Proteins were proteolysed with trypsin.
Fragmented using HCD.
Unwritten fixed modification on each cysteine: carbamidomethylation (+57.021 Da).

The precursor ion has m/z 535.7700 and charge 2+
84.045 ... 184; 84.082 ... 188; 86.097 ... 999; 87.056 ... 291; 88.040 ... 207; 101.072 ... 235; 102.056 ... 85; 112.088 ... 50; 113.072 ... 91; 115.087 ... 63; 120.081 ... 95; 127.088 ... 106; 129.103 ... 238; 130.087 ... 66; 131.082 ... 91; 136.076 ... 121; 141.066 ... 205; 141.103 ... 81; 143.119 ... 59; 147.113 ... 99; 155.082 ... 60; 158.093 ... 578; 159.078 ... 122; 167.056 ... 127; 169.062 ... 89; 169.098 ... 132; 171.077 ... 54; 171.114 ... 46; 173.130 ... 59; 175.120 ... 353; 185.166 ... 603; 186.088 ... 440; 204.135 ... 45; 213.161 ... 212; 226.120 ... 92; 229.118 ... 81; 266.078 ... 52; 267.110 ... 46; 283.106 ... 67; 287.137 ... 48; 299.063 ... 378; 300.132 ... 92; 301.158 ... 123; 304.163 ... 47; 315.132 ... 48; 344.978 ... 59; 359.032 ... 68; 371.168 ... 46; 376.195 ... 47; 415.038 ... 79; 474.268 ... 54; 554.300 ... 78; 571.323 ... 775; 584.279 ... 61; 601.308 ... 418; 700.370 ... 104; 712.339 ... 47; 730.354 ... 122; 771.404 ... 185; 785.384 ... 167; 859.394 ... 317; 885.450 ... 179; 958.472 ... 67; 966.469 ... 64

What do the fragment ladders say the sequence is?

A precursor at m/z 535.7700 with charge 2+ means a neutral mass of 1069.525 Da.

y series (read from the C-terminus; start 19.018, water plus a proton):
y1 175.120: +156.102 = R
y2 304.163: +129.043 = a mass that would fit E
y4 474.268: +170.105 = a gap (could be A + V, or G + L/I, in either order)
y5 571.323: +97.055 = P
y6 700.370: +129.047 = E
y7 771.404: +71.034 = A
y8 885.450: +114.046 = N
Last y -> MH+ (whole peptide): 185.08 = a gap (could be A + N, or G + Q, in either order)

For the b series, read from the N-terminus and start from a proton (1.007):
b2 186.088: +185.081 = a gap (could be A + N, or G + Q, in either order)
b3 300.132: +114.044 = N
b4 371.168: +71.036 = A

Reading, N- to C-terminus: (185.081 Da)NAEP(170.105 Da)(129.043 Da)R (unresolved stretches are given as masses).

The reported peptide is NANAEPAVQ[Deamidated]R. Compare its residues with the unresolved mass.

Gap 185.081 -> NA (185.080)
Gap 170.105 -> AV (170.106)
Gap 129.043 -> Q[Deamidated] (129.043)
Total: 1069.515 Da calculated, 1069.525 Da from the precursor.

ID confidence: 90%
Peak assignments:
y5 571.323
a2 158.093
b2 186.088
y1 175.120
a1 87.056
y7 771.404
imm(E-H2O) 84.045
y8 885.450
y6 700.370
b3 300.132
b2-NH3 169.062
imm(E) 102.056
y5-NH3 554.300
b3-NH3 283.106
y4 474.268
imm(R-NH3) 112.088
internal NAE 315.132
y2-NH3 287.137
y2 304.163
b4 371.168